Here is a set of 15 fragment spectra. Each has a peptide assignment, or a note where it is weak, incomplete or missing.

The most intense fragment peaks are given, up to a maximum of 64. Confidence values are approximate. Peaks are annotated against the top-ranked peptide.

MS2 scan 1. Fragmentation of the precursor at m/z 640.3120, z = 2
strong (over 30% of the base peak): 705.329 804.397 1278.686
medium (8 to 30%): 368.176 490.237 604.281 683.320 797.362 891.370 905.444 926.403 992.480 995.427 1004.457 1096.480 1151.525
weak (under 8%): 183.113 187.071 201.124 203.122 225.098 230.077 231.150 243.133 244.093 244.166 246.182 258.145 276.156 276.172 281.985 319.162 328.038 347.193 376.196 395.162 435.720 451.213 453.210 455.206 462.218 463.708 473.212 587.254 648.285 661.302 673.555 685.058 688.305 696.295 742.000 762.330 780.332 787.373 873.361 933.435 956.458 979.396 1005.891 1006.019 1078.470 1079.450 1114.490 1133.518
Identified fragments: no ion series assigned
Top hit: no confident match

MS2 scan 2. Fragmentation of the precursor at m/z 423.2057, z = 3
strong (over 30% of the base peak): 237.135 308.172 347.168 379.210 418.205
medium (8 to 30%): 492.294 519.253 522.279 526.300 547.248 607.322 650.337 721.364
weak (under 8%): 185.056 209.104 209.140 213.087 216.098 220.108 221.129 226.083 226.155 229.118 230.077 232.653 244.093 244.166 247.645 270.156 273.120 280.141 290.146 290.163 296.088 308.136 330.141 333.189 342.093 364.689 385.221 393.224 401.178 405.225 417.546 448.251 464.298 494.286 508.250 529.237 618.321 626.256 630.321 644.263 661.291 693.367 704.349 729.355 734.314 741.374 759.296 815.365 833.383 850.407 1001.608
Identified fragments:
m/z 347.168: y3
m/z 418.205: y4
m/z 379.210: b4
m/z 237.135: b2
m/z 308.172: b3
m/z 492.294: b5
m/z 607.322: b6
m/z 721.364: b7
m/z 547.248: y5
m/z 833.383: b8-NH3
m/z 330.141: y3-NH3
m/z 290.146: y2
m/z 529.237: y5-H2O
m/z 209.104: internal HA
m/z 850.407: b8
m/z 273.120: y2-NH3
m/z 464.298: a5
m/z 209.140: a2
m/z 693.367: a7
m/z 280.141: internal HAA
m/z 393.224: internal HAAL
m/z 644.263: y6-NH3
m/z 230.077: internal DN
m/z 290.163: b3-H2O
m/z 244.093: internal NE
m/z 661.291: y6
m/z 226.083: internal NE-H2O
m/z 401.178: y4-NH3
m/z 759.296: y7-NH3
m/z 229.118: internal LD
m/z 216.098: internal NE-CO
Top hit: VHAALDNEAGDR
Conf.: 99%
Close rivals: none
PTMs: none
Calculated monoisotopic mass: 1266.5953 Da
Mass error: -0.0 ppm
Protein match: Altered inheritance of mitochondria protein 21 (AIM21, P40563)
Position in protein: 194-205

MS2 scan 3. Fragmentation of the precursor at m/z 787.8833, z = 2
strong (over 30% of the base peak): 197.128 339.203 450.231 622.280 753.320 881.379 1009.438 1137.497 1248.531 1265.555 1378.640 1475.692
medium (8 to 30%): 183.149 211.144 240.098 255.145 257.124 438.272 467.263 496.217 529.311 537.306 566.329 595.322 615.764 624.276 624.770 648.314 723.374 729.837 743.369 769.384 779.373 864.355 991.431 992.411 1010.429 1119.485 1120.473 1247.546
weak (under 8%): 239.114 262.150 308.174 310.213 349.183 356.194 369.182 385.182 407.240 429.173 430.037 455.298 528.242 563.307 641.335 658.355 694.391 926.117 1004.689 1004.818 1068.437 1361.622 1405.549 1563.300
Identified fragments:
m/z 1475.692: y13
m/z 1265.555: y11
m/z 1137.497: y10
m/z 1009.438: y9
m/z 1378.640: y12
m/z 450.231: y4
m/z 622.280: y6
m/z 881.379: y8
m/z 197.128: b2
m/z 753.320: y7
m/z 1248.531: y11-NH3
m/z 339.203: internal PIQ
m/z 183.149: internal PI-CO
m/z 1120.473: y10-NH3
m/z 624.276: y11-H2O^2
m/z 438.272: b4
m/z 992.411: y9-NH3
m/z 467.263: internal PIQQ
m/z 211.144: internal PI
m/z 779.373: prec-NH3^2
m/z 864.355: y8-NH3
m/z 257.124: internal QQ
m/z 723.374: internal PIQQQQ
m/z 1119.485: y10-H2O
m/z 729.837: y13-NH3^2
m/z 496.217: y9-H2O^2
m/z 1247.546: y11-H2O
m/z 624.770: y11-NH3^2
m/z 991.431: y9-H2O
m/z 595.322: internal PIQQQ
m/z 566.329: b5
m/z 349.183: y3
m/z 385.182: internal QQQ
m/z 310.213: b3
m/z 1361.622: y12-NH3
m/z 262.150: y2
m/z 694.391: b6
Top hit: VPIQQQQMGDTSSR
Conf.: 99%
Close rivals: none
PTMs: none
Calculated monoisotopic mass: 1573.7519 Da
Mass error: +0.1 ppm
Protein match: General negative regulator of transcription subunit 4 (MOT2, P34909)
Position in protein: 555-568

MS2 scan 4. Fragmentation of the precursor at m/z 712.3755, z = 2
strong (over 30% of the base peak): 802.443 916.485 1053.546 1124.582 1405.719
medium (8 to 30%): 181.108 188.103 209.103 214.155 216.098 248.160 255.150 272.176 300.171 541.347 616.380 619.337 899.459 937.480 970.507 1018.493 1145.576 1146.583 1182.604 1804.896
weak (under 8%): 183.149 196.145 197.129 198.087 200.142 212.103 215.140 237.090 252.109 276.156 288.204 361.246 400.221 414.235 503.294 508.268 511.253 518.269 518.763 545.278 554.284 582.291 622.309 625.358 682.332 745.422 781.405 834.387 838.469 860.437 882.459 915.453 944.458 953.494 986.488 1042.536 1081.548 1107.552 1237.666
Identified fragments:
m/z 1124.582: y10
m/z 916.485: y8
m/z 1053.546: y9
m/z 802.443: y7
m/z 272.176: a2
m/z 899.459: y8-NH3
m/z 619.337: y11^2
m/z 216.098: internal NT
m/z 300.171: b2
m/z 209.103: internal AH
m/z 616.380: y5
m/z 188.103: internal NT-CO
m/z 181.108: internal AH-CO
m/z 518.763: y9-NH3^2
m/z 252.109: internal HN
m/z 197.129: internal TL-H2O
m/z 1107.552: y10-NH3
m/z 215.140: internal TL
m/z 745.422: y6
m/z 508.268: b4
m/z 503.294: y4
m/z 1237.666: y11
m/z 554.284: y10-NH3^2
m/z 288.204: y2
m/z 198.087: internal NT-H2O
m/z 518.269: y9-H2O^2
m/z 622.309: b5
Top hit: WLAHNGEINTLR
Conf.: 99%
Close rivals: none
PTMs: none
Calculated monoisotopic mass: 1422.7368 Da
Mass error: -0.2 ppm
Protein match: Glutamate synthase [NADH] (GLT1, Q12680)
Position in protein: 287-298

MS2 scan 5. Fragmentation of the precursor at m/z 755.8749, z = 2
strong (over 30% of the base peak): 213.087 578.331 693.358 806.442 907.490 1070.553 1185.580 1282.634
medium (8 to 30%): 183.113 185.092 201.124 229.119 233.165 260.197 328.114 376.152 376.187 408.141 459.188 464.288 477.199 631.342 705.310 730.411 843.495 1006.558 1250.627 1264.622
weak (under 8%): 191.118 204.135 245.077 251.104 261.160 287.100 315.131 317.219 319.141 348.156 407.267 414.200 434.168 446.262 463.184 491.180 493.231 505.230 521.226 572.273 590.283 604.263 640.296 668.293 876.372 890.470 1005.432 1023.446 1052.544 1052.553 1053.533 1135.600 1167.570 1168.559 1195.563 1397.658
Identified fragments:
m/z 1282.634: y11
m/z 1070.553: y9
m/z 907.490: y8
m/z 1185.580: y10
m/z 213.087: internal DP
m/z 806.442: y7
m/z 693.358: y6
m/z 578.331: y5
m/z 376.152: internal PDY
m/z 185.092: internal DP-CO
m/z 233.165: internal FL-CO
m/z 1264.622: y11-H2O
m/z 201.124: a2
m/z 260.197: y2
m/z 229.119: b2
m/z 464.288: y4
m/z 328.114: internal DPD
m/z 705.310: b6
m/z 477.199: internal PDYT
m/z 261.160: internal FL
m/z 1053.533: y9-NH3
m/z 1168.559: y10-NH3
m/z 319.141: internal NGF
m/z 1397.658: y12
m/z 407.267: y3
m/z 1052.544: y9-H2O
m/z 590.283: internal PDYTL
m/z 434.168: internal DNGF
m/z 493.231: internal DYTL
m/z 890.470: y8-NH3
m/z 491.180: internal DPDY
m/z 1167.570: y10-H2O
m/z 604.263: b5
m/z 287.100: internal DNG
Top hit: LDPDYTLDNGFLK
Conf.: 99%
Close rivals: none
PTMs: none
Calculated monoisotopic mass: 1509.7351 Da
Mass error: +0.1 ppm
Protein match: Alpha-1,2-mannosyltransferase MNN5 (MNN5, P46982)
Position in protein: 458-470

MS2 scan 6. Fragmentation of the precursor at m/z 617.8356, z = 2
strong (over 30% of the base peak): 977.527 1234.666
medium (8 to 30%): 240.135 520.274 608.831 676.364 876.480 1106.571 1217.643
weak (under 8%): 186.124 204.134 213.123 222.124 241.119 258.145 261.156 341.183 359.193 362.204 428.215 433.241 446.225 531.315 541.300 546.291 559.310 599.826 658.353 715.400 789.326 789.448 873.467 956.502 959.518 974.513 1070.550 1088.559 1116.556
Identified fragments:
m/z 1234.666: prec
m/z 977.527: y11
m/z 676.364: y8
m/z 1106.571: y12
m/z 876.480: y10
m/z 520.274: y6
m/z 240.135: b2-H2O
m/z 608.831: prec-H2O^2
m/z 789.448: y9
m/z 261.156: y3
m/z 1088.559: b12
m/z 362.204: y4
m/z 258.145: b2
m/z 359.193: b3
m/z 204.134: y2
m/z 959.518: y11-H2O
m/z 541.300: b5-H2O
m/z 559.310: b5
m/z 433.241: y5
m/z 715.400: b7
m/z 531.315: a5
m/z 241.119: b2-NH3
m/z 1070.550: b12-H2O
m/z 446.225: b4
m/z 341.183: b3-H2O
m/z 873.467: b9
m/z 658.353: y8-H2O
m/z 974.513: b10
m/z 186.124: y2-H2O
m/z 428.215: b4-H2O
m/z 956.502: b10-H2O
Top hit: KETSIGVSATGGK
Conf.: 99%
Close rivals: none
PTMs: none
Calculated monoisotopic mass: 1233.6565 Da
Mass error: +0.1 ppm
Protein match: DNA-directed RNA polymerase I subunit RPA14 (RPA14, P50106)
Position in protein: 118-130

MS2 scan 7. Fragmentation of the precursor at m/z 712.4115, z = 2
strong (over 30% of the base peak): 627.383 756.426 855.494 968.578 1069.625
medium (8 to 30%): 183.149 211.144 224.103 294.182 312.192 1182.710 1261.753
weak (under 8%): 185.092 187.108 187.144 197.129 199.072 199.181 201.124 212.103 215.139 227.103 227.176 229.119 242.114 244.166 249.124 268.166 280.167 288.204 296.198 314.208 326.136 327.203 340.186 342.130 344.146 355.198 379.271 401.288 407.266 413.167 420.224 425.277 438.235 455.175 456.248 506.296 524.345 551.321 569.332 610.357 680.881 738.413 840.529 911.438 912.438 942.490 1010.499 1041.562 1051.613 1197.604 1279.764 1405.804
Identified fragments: no ion series assigned
Top hit: unidentified

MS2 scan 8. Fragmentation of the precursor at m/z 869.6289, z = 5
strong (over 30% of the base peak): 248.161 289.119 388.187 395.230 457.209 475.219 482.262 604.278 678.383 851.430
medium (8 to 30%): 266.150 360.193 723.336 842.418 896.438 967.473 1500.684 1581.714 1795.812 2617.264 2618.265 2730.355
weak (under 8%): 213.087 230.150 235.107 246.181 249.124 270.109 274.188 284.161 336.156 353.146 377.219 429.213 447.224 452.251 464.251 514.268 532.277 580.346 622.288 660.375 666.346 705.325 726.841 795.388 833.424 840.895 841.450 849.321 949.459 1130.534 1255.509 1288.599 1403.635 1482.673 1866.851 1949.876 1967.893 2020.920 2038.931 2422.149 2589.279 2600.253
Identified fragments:
m/z 1500.684: y14
m/z 1581.714: b13
m/z 2618.265: b24
m/z 967.473: y9
m/z 896.438: y8
m/z 1795.812: b15
m/z 1130.534: y10
m/z 1967.893: b17
m/z 2038.931: b18
m/z 2020.920: b18-H2O
m/z 666.346: y6
m/z 1482.673: y14-H2O
m/z 726.841: b12^2
m/z 2422.149: b22
m/z 840.895: b14^2
m/z 795.388: y7
m/z 1866.851: b16
m/z 246.181: y2
m/z 2600.253: b24-H2O
m/z 1949.876: b17-H2O
m/z 1403.635: y13
m/z 1288.599: y12
m/z 949.459: y9-H2O
Top hit: KLTQNQEHTEENEVDATAKPTGPVILPDGTYATESAFDVK
Conf.: 90%
Close rivals: none
PTMs: none
Calculated monoisotopic mass: 4343.1081 Da
Mass error: -0.0 ppm
Protein match: Coatomer subunit beta (SEC26, P41810)
Position in protein: 496-535

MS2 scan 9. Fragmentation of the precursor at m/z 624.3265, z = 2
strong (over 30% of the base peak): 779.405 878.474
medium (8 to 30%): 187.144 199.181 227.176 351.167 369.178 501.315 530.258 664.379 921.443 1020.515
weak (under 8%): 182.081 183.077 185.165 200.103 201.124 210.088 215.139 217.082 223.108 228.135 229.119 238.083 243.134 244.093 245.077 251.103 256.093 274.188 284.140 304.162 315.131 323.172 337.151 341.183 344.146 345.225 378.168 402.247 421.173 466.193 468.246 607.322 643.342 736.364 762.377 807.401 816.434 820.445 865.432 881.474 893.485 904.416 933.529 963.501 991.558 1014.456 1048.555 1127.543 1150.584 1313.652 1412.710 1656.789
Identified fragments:
m/z 1048.555: y9
m/z 315.131: b3
m/z 820.445: y7
m/z 200.103: b2
m/z 933.529: y8
m/z 183.077: b2-NH3
Top hit: AQDLIMQGIMK
Conf.: 25%
Close rivals: none

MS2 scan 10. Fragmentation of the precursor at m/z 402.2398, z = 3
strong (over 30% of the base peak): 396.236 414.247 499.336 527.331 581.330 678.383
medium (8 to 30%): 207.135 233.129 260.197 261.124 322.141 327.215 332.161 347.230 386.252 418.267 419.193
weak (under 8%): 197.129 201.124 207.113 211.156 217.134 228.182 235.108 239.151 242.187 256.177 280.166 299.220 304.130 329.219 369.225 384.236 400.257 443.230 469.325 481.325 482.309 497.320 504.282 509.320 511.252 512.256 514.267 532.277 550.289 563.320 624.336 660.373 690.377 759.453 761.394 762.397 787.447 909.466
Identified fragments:
m/z 414.247: b4
m/z 678.383: y6
m/z 499.336: a5
m/z 527.331: b5
m/z 581.330: y5
m/z 396.236: y7^2
m/z 418.267: y4
m/z 386.252: a4
m/z 233.129: internal PY-CO
m/z 347.230: y3
m/z 261.124: internal PY
m/z 419.193: internal PYAS
m/z 332.161: internal PYA
m/z 260.197: y2
m/z 322.141: internal YAS
m/z 327.215: b3
m/z 304.130: internal YAS-H2O
m/z 235.108: internal YA
m/z 400.257: y4-H2O
m/z 256.177: b2
m/z 509.320: b5-H2O
m/z 299.220: a3
m/z 532.277: internal PYASL
m/z 228.182: a2
m/z 660.373: y6-H2O
m/z 563.320: y5-H2O
m/z 239.151: b2-NH3
m/z 201.124: y4-NH3^2
m/z 207.113: internal YA-CO
m/z 242.187: y2-H2O
m/z 329.219: y3-H2O
m/z 787.447: b7
m/z 759.453: a7
Top hit: RVASLPYASLK
Conf.: 99%
Close rivals: none
PTMs: none
Calculated monoisotopic mass: 1203.6976 Da
Mass error: +0.0 ppm
Protein match: Coatomer subunit alpha (COP1, P53622)
Position in protein: 354-364

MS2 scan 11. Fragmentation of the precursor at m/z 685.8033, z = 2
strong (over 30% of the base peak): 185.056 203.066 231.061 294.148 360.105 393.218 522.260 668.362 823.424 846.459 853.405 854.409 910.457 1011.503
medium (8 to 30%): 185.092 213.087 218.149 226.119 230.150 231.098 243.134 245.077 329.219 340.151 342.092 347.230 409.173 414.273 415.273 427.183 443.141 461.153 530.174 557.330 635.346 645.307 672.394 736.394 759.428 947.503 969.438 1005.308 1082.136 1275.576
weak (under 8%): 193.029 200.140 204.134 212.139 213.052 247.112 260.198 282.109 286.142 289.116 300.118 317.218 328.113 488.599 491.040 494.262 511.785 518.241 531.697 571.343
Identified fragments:
m/z 231.061: b2
m/z 910.457: y8
m/z 1011.503: y9
m/z 823.424: y7
m/z 846.459: y8-CH4SO
m/z 294.148: y2
m/z 393.218: y3
m/z 203.066: a2
m/z 360.105: b3
m/z 522.260: y4
m/z 736.394: y6
m/z 635.346: y5
m/z 947.503: y9-CH4SO
m/z 461.153: b4
m/z 672.394: y6-CH4SO
m/z 759.428: y7-CH4SO
m/z 213.087: internal ET-H2O
m/z 230.150: y2-CH4SO
m/z 443.141: b4-H2O
m/z 245.077: internal DE
m/z 231.098: internal ET
m/z 530.174: b5-H2O
m/z 243.134: internal LE
m/z 329.219: y3-CH4SO
m/z 342.092: b3-H2O
m/z 213.052: b2-H2O
m/z 571.343: y5-CH4SO
m/z 247.112: internal VM(ox)
Top hit: DDETSSTLEVM(ox)K
Conf.: 99%
Close rivals: none
PTMs: oxidation on M11
Calculated monoisotopic mass: 1369.5919 Da
Mass error: +0.1 ppm
Protein match: Ribosomal RNA-processing protein 14 (RRP14, P36080)
Position in protein: 61-72

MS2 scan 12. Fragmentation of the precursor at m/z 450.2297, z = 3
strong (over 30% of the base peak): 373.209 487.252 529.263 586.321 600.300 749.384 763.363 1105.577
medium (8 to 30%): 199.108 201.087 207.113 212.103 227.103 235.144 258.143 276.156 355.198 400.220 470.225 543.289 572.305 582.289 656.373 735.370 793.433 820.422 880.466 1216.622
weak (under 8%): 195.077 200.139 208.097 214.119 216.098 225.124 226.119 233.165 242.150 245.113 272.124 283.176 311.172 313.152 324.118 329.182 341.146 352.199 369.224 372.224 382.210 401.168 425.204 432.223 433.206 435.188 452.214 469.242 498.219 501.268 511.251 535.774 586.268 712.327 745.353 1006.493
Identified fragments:
m/z 373.209: y3
m/z 600.300: b6
m/z 586.321: y5
m/z 487.252: y4
m/z 763.363: b7
m/z 529.263: b5
m/z 749.384: y6
m/z 400.220: b4
m/z 227.103: internal PE
m/z 258.143: y2-H2O
m/z 582.289: b6-H2O
m/z 276.156: y2
m/z 470.225: y4-NH3
m/z 820.422: y7
m/z 212.103: internal NP
m/z 572.305: a6
m/z 355.198: y3-H2O
m/z 199.108: internal PE-CO
m/z 735.370: a7
m/z 201.087: internal AE
m/z 401.168: internal AEAE
m/z 511.251: b5-H2O
m/z 745.353: b7-H2O
m/z 329.182: b3
m/z 469.242: y4-H2O
m/z 311.172: b3-H2O
m/z 214.119: internal VN
m/z 200.139: b2
m/z 272.124: internal AEA
m/z 341.146: internal NPE
m/z 382.210: b4-H2O
m/z 501.268: a5
m/z 435.188: internal AEAY
m/z 372.224: a4
Top hit: KAEAEAYVNPEK
Conf.: 99%
Close rivals: none
PTMs: none
Calculated monoisotopic mass: 1347.6670 Da
Mass error: +0.2 ppm
Protein match: Heat shock protein STI1 (STI1, P15705)
Position in protein: 384-395

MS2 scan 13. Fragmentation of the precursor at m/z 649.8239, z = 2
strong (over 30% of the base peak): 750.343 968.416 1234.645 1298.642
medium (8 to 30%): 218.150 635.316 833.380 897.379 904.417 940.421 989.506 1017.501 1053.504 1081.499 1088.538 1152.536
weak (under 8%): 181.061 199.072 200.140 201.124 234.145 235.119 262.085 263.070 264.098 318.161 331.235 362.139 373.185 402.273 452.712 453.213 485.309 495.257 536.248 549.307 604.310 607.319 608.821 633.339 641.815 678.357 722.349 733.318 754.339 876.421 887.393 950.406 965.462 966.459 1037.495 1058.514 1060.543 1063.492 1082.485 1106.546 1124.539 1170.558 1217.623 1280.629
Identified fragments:
m/z 1298.642: prec
m/z 968.416: b8
m/z 750.343: b6
m/z 897.379: b7
m/z 904.417: b8-CH4SO
m/z 218.150: y2
m/z 1017.501: b9-CH4SO
m/z 1081.499: b9
m/z 1088.538: b10-CH4SO
m/z 833.380: b7-CH4SO
m/z 635.316: b5
m/z 1053.504: a9
m/z 1152.536: b10
m/z 940.421: a8
m/z 200.140: y2-H2O
m/z 536.248: b4
m/z 331.235: y3
m/z 1124.539: y10-H2O
m/z 1037.495: y9-H2O
m/z 549.307: y5
m/z 373.185: b3
m/z 607.319: a5
m/z 485.309: y5-CH4SO
m/z 402.273: y4
m/z 722.349: a6
m/z 733.318: b6-NH3
m/z 362.139: internal VDM(ox)
m/z 318.161: b5^2
m/z 201.124: y2-NH3
m/z 1063.492: b9-H2O
m/z 950.406: b8-H2O
Top hit: RSEYVDM(ox)AIAK
Conf.: 99%
Close rivals: none
PTMs: oxidation on M7
Calculated monoisotopic mass: 1297.6336 Da
Mass error: -0.3 ppm
Protein match: DNA-directed RNA polymerase I subunit RPA190 (RPA190, P10964)
Position in protein: 185-195

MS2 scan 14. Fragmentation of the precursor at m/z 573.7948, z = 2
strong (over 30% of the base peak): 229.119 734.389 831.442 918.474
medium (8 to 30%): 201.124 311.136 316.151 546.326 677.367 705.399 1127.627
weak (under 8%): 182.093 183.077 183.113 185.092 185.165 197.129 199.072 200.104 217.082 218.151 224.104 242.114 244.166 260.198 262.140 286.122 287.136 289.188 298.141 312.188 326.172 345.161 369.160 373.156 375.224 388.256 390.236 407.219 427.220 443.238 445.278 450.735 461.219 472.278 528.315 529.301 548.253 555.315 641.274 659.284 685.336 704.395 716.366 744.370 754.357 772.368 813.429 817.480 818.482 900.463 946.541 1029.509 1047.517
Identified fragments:
m/z 831.442: y8
m/z 918.474: y9
m/z 229.119: b2
m/z 734.389: y7
m/z 201.124: a2
m/z 546.326: y5
m/z 677.367: y6
m/z 316.151: b3
m/z 1047.517: y10
m/z 445.278: y4
m/z 450.735: y9-H2O^2
m/z 185.092: internal SP
m/z 260.198: y2
m/z 224.104: internal SPG-H2O
m/z 900.463: y9-H2O
m/z 242.114: internal SPG
m/z 199.072: internal ES-H2O
m/z 298.141: b3-H2O
m/z 217.082: internal ES
m/z 1029.509: y10-H2O
m/z 407.219: y8-H2O^2
m/z 529.301: y5-NH3
m/z 813.429: y8-H2O
m/z 287.136: internal TGQ
m/z 373.156: internal SPGM
m/z 286.122: internal PGM
m/z 388.256: y3
m/z 528.315: y5-H2O
Top hit: VESPGMTGQIK
Conf.: 99%
Close rivals: none
PTMs: none
Calculated monoisotopic mass: 1145.5751 Da
Mass error: -0.0 ppm
Protein match: Protein SPA2 (SPA2, P23201)
Position in protein: 908-918

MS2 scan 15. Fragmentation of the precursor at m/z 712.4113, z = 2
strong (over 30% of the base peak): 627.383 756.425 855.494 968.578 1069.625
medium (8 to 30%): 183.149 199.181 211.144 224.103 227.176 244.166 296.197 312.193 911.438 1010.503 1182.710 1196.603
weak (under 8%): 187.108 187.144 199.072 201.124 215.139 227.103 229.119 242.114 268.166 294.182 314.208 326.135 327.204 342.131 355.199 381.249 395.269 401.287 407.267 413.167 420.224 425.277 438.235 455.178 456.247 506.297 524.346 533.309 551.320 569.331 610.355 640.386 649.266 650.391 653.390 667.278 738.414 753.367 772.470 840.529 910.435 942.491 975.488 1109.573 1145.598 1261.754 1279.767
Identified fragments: no ion series assigned
Top hit: unidentified

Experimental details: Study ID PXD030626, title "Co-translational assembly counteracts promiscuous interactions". The specimen is from Saccharomyces cerevisiae. Proteins were subjected to digestion with trypsin. MS used: Orbitrap Fusion Lumos. The peak lists were processed by MaxQuant, which moves fragments of known charge to their 1+ m/z.